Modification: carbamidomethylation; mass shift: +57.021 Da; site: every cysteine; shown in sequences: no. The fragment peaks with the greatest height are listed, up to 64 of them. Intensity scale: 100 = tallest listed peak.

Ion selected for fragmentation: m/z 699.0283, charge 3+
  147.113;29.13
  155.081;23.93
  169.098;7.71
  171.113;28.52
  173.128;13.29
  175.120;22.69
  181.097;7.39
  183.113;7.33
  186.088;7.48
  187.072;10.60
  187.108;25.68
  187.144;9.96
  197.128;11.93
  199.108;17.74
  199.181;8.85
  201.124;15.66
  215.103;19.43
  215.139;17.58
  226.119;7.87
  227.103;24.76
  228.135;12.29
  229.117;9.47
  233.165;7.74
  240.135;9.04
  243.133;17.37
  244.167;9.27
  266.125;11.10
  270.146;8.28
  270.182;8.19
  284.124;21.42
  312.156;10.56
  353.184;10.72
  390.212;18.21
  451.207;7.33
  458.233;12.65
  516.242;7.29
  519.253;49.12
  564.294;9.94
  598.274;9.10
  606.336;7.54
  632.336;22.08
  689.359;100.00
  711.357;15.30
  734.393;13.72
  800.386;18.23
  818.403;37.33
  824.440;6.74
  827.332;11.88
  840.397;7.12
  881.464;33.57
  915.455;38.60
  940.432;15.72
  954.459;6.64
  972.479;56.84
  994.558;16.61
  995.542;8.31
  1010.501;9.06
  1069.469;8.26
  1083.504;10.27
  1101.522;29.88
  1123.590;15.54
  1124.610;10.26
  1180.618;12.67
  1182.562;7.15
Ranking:
1. GILGQHQFLEGPEGIENTR (prob. 99%)
Modifications: none
Organism: Homo sapiens
Neutral mass: 2094.063 Da
Order taken from the database: G1-I2, L3-H6, N17-T18
Peak annotations: internal GP 155.081 | b2 171.113 | y1 175.120 | internal GQ 186.088 | internal EG 187.072 | internal PE-28 199.108 | internal LE-28 215.139 | internal PE 227.103 | internal LE 243.133 | internal QH 266.125 | internal EGP 284.124 | y3 390.212 | internal GQHQ 451.207 | y8^2 458.233 | y4 519.253 | b6 606.336 | y5 632.336 | y6 689.359 | b7 734.393 | y7-18 800.386 | y7 818.403 | b8 881.464 | y8 915.455 | y9-18 954.459 | y9 972.479 | b9 994.558 | y10-18 1083.504 | y10 1101.522 | b10 1123.590 | b11 1180.618

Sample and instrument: Organism: Homo sapiens. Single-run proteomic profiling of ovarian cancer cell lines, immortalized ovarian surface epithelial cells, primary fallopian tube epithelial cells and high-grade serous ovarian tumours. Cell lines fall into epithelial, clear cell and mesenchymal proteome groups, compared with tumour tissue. The sample: material: cell line; strain: CAOV3. The data were collected using HCD fragmentation.